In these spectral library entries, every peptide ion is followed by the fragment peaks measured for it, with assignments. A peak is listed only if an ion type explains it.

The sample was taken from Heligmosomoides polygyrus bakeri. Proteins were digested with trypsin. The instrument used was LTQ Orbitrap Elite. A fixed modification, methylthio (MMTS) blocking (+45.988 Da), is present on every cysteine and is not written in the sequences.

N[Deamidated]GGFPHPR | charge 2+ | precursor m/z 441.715
506.283  100 y4
120.080  38 imm(F)
230.077  33 b3
253.645  33 y4^2+
272.171  26 y2
349.151  22 a4
384.198  11 y7^2+
409.231  9 y3
173.055  9 b2
710.374  8 y6
235.119  5 internal PH
653.353  5 y5
327.176  5 y5^2+
145.060  5 a2
355.690  4 y6^2+
175.119  4 y1
433.204  4 prec-NH3^2+
377.145  4 b4
767.395  4 y7
207.124  3 internal PH-CO
489.257  2 y4-NH3
255.145  2 y2-NH3
474.197  2 b5
446.203  2 a5
110.071  1 imm(H)
How sure: confident

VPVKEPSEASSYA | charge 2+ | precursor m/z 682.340
136.075  100 imm(Y)
253.119  67 y2
547.282  44 b11-H2O^2+
1111.564  41 b11
1093.555  36 b11-H2O
632.808  30 y12^2+
503.763  21 b10-H2O^2+
469.254  21 b9^2+
197.126  20 b2
1024.533  20 b10
556.285  19 b11^2+
512.770  15 b10^2+
169.133  11 a2
866.458  11 b8
628.813  10 b12-H2O^2+
102.054  10 imm(E)
340.153  10 y3
296.197  7 b3
1264.607  6 y12
1068.487  6 y10
811.346  6 y8
637.820  5 b12^2+
433.734  5 b8^2+
427.180  4 y4
How sure: confident

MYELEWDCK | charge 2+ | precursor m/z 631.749
267.116  100 a2
968.385  47 y7
839.343  28 y6
295.110  27 b2
1131.448  25 y8
104.052  21 imm(M)
597.217  21 y4
296.109  18 y2
726.259  17 y5
411.137  13 y3
136.075  13 imm(Y)
424.154  13 b3
293.113  10 internal YE
950.375  9 y7-H2O
265.118  5 internal YE-CO
243.134  4 internal EL
372.177  4 internal ELE
159.090  4 imm(W)
708.249  4 y5-H2O
147.111  4 y1
302.114  2 internal WD
544.240  2 internal LEWD
215.139  2 internal EL-CO
225.123  2 internal EL-H2O
102.054  1 imm(E)
How sure: confident

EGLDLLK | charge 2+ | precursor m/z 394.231
488.307  100 y4
147.112  83 y1
397.171  79 b4-H2O
260.196  74 y2
373.280  47 y3
130.086  32 y1-NH3
282.144  24 b3-H2O
658.413  20 y6
169.060  20 b2-H2O
229.118  20 internal LD
601.392  18 y5
301.199  12 y5^2+
143.117  11 internal GL-CO
470.296  10 y4-H2O
102.054  9 a1
342.202  9 internal LDL
201.123  8 internal LD-CO
242.185  7 y2-H2O
199.180  7 internal LL-CO
510.256  6 b5-H2O
286.139  5 internal GLD
227.175  4 internal LL
187.071  4 b2
171.114  4 internal GL
329.711  3 y6^2+
320.706  1 y6-H2O^2+
How sure: confident

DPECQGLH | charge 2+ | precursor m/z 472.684
415.170  100 y7^2+
156.076  91 y1
732.281  57 y6
326.187  38 y3
714.269  29 y6-H2O
437.214  26 y4-NH3
110.071  22 imm(H)
406.164  16 y7-H2O^2+
102.054  14 imm(E)
324.118  10 b3-H2O
335.084  10 internal CQG
269.161  9 y2
How sure: confident

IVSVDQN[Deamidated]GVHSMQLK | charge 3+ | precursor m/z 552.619
722.349  100 y13^2+
185.163  78 a2
629.300  42 y11^2+
213.160  31 b2
1014.504  27 y9
563.275  25 y10-NH3^2+
129.101  19 y1-H2O
678.834  16 y12^2+
571.786  16 y10^2+
771.884  15 y14^2+
1257.593  14 y11
743.387  14 y6
606.330  13 y5
713.344  12 y13-H2O^2+
899.477  10 y8
260.195  9 y2
302.135  8 internal SVD
620.790  8 y11-NH3^2+
110.071  6 imm(H)
519.295  5 y4
450.241  5 y8^2+
300.192  4 b3
282.181  4 b3-H2O
996.490  4 y9-H2O
How sure: confident